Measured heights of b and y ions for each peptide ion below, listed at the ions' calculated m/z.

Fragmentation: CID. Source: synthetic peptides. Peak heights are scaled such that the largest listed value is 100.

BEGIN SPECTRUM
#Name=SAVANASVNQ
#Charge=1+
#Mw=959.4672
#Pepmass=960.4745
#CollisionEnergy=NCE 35
|idx|mass|Rel. Int.|ion|
|-----|-----|-----|-----|
|1|700.3624|100|b8|
|2|814.4053|93|b9|
|3|703.3369|62|y7|
|4|514.2620|33|b6|
|5|632.2998|33|y6|
|6|802.4053|26|y8|
|7|601.2940|21|b7|
|8|518.2569|19|y5|
|9|447.2198|14|y4|
|10|443.2249|10|b5|
|11|360.1878|5|y3|
END SPECTRUM

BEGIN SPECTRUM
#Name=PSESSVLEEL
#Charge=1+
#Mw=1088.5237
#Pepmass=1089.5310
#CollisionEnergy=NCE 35
|idx|mass|Rel. Int.|ion|
|-----|-----|-----|-----|
|1|958.4364|100|b9|
|2|829.3938|49|b8|
|3|700.3512|29|b7|
|4|587.2672|28|b6|
|5|401.1667|23|b4|
|6|488.1987|8|b5|
|7|689.3716|5|y6|
|8|905.4462|5|y8|
|9|314.1347|4|b3|
|10|602.3396|4|y5|
|11|776.4036|4|y7|
|12|390.1871|2|y3|
END SPECTRUM

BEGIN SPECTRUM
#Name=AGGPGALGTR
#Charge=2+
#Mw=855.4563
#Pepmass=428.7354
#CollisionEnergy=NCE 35
|idx|mass|Rel. Int.|ion|
|-----|-----|-----|-----|
|1|364.7061|100|y8^2|
|2|336.1954|82|y7^2|
|3|446.2722|44|y4|
|4|333.1881|40|y3|
|5|411.1987|39|b6|
|6|524.2827|24|b7|
|7|393.2169|18|y9^2|
|8|517.3093|11|y5|
|9|671.3835|9|y7|
|10|574.3307|8|y6|
|11|340.1616|6|b5|
|12|276.1666|5|y2|
|13|728.4050|5|y8|
|14|283.1401|4|b4|
|15|175.1190|3|y1|
|16|186.0873|2|b3|
|17|581.3042|2|b8|
|18|682.3519|1|b9|
|19|785.4265|1|y9|
END SPECTRUM

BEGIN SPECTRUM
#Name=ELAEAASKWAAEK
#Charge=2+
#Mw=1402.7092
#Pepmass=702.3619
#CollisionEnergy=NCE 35
|idx|mass|Rel. Int.|ion|
|-----|-----|-----|-----|
|1|581.2986|100|y11^2|
|2|890.4730|83|y8|
|3|961.5101|75|y9|
|4|819.4359|67|y7|
|5|514.2507|62|b5|
|6|604.3090|52|y5|
|7|1161.5898|32|y11|
|8|545.7800|31|y10^2|
|9|1090.5527|31|y10|
|10|1257.6110|29|b12|
|11|637.8406|27|y12^2|
|12|481.2587|25|y9^2|
|13|585.2878|21|b6|
|14|672.3199|21|b7|
|15|732.4039|21|y6|
|16|418.2296|19|y4|
|17|986.4942|17|b9|
|18|400.7111|16|b8^2|
|19|1057.5312|14|b10|
|20|1128.5684|13|b11|
|21|443.2137|11|b4|
|22|629.3091|11|b12^2|
|23|276.1554|10|y2|
|24|314.1711|10|b3|
|25|347.1925|10|y3|
|26|800.4149|9|b8|
|27|243.1339|8|b2|
|28|445.7402|7|y8^2|
|29|529.2693|5|b10^2|
|30|366.7056|4|y6^2|
|31|564.7878|4|b11^2|
|32|1274.6740|3|y12|
|33|410.2216|2|y7^2|
END SPECTRUM

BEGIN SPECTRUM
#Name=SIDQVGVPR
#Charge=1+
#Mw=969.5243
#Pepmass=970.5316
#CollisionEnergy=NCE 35
|idx|mass|Rel. Int.|ion|
|-----|-----|-----|-----|
|1|655.3886|100|y6|
|2|527.3300|4|y5|
|3|770.4155|4|y7|
|4|699.3672|3|b7|
|5|428.2616|2|y4|
|6|600.2988|2|b6|
END SPECTRUM

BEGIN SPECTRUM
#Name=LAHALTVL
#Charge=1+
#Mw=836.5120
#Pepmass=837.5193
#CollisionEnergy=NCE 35
|idx|mass|Rel. Int.|ion|
|-----|-----|-----|-----|
|1|706.4246|100|b7|
|2|607.3562|28|b6|
|3|506.3085|20|b5|
|4|653.3981|11|y6|
|5|393.2245|7|b4|
|6|322.1874|3|b3|
|7|724.4352|1|y7|
END SPECTRUM

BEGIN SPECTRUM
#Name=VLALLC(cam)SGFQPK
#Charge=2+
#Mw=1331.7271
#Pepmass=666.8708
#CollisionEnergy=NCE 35
|idx|mass|Rel. Int.|ion|
|-----|-----|-----|-----|
|1|1089.5762|100|b10|
|2|823.3767|82|y7|
|3|936.4608|56|y8|
|4|244.1656|39|y2|
|5|961.5176|35|b9|
|6|510.3650|30|b5|
|7|560.7946|26|y10^2|
|8|1120.5819|25|y10|
|9|397.2809|23|b4|
|10|372.2242|20|y3|
|11|576.3140|19|y5|
|12|1049.5448|16|y9|
|13|284.1969|15|b3|
|14|519.2925|13|y4|
|15|757.4277|9|b7|
|16|213.1598|8|b2|
|17|814.4492|5|b8|
|18|468.7340|3|y8^2|
|19|525.2761|3|y9^2|
|20|617.3367|3|y11^2|
|21|412.1920|2|y7^2|
END SPECTRUM

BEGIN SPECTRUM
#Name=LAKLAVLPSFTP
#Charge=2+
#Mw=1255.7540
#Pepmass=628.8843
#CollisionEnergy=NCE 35
|idx|mass|Rel. Int.|ion|
|-----|-----|-----|-----|
|1|709.4971|100|b7|
|2|596.4130|96|b6|
|3|548.2715|93|y5|
|4|661.3555|84|y6|
|5|1141.6980|58|b11|
|6|571.3526|34|b11^2|
|7|572.3422|23|y11^2|
|8|1040.6503|18|b10|
|9|497.3446|11|b5|
|10|760.4240|7|y7|
|11|217.1183|6|y2|
|12|944.5452|6|y9|
|13|426.3075|4|b4|
|14|806.5499|4|b8|
|15|520.8288|3|b10^2|
|16|893.5818|3|b9|
|17|1143.6772|3|y11|
|18|313.2234|2|b3|
|19|536.8237|2|y10^2|
|20|831.4611|2|y8|
|21|1072.6401|2|y10|
END SPECTRUM

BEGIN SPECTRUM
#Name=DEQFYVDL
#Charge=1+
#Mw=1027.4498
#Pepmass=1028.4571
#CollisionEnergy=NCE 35
|idx|mass|Rel. Int.|ion|
|-----|-----|-----|-----|
|1|782.3356|100|b6|
|2|683.2672|33|b5|
|3|897.3625|26|b7|
|4|520.2038|9|b4|
|5|656.3290|6|y5|
|6|784.3876|5|y6|
|7|913.4302|3|y7|
|8|373.1354|2|b3|
|9|509.2606|2|y4|
END SPECTRUM

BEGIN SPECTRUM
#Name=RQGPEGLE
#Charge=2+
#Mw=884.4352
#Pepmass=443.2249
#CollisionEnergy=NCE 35
|idx|mass|Rel. Int.|ion|
|-----|-----|-----|-----|
|1|738.3893|100|b7|
|2|369.6983|74|b7^2|
|3|148.0604|34|y1|
|4|568.2838|20|b5|
|5|285.1670|9|b2|
|6|601.2828|9|y6|
|7|625.3052|9|b6|
|8|318.1660|8|y3|
|9|261.1445|7|y2|
|10|313.1562|3|b6^2|
|11|342.1884|3|b3|
|12|544.2613|3|y5|
END SPECTRUM

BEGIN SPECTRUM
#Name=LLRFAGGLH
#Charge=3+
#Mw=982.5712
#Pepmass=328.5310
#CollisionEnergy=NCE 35
|idx|mass|Rel. Int.|ion|
|-----|-----|-----|-----|
|1|379.2088|100|y7^2|
|2|435.7509|98|y8^2|
|3|383.2765|30|b3|
|4|301.1947|17|b5^2|
|5|227.1754|9|b2|
|6|156.0768|7|y1|
|7|454.2408|4|y5|
|8|192.1055|3|y4^2|
|9|601.3820|2|b5|
|10|265.6761|1|b4^2|
|11|269.1608|1|y2|
|12|715.4250|1|b7|
END SPECTRUM

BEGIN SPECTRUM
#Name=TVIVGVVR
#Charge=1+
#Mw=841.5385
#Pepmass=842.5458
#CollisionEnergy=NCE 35
|idx|mass|Rel. Int.|ion|
|-----|-----|-----|-----|
|1|413.2758|100|b4|
|2|470.2973|92|b5|
|3|569.3657|83|b6|
|4|668.4341|73|b7|
|5|314.2074|71|b3|
|6|430.2773|34|y4|
|7|529.3456|31|y5|
|8|642.4297|31|y6|
|9|741.4981|24|y7|
|10|373.2558|12|y3|
|11|274.1874|8|y2|
END SPECTRUM

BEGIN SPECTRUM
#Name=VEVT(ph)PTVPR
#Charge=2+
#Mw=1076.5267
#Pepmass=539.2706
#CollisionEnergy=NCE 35
|idx|mass|Rel. Int.|ion|
|-----|-----|-----|-----|
|1|489.7364|100|y8^2|
|2|849.4230|12|y7|
|3|272.1717|10|y2|
|4|569.3406|10|y5|
|5|229.1183|8|b2|
|6|425.2151|8|y7^2|
|7|750.3546|5|y6|
|8|509.2007|3|b4|
|9|328.1867|2|b3|
|10|371.2401|2|y3|
|11|472.2878|1|y4|
|12|806.3696|1|b7|
END SPECTRUM